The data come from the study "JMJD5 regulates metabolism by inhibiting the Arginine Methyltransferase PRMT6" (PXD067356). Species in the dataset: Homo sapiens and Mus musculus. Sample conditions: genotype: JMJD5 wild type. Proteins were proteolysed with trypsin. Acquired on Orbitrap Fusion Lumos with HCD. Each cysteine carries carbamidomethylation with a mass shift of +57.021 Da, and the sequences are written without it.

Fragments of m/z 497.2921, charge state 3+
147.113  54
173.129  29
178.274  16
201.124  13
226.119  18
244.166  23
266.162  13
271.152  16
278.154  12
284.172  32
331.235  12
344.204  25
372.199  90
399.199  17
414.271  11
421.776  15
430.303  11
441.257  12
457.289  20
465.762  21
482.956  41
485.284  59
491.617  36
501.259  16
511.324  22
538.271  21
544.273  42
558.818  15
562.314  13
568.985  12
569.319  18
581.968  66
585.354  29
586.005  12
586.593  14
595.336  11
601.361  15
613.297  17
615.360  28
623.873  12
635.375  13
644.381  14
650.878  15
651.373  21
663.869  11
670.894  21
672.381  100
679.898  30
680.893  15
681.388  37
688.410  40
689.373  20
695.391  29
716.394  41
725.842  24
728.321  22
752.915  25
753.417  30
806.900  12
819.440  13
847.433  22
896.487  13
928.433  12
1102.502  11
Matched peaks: -
Plausible peptides: no confident match
Observed mass: 1488.854 Da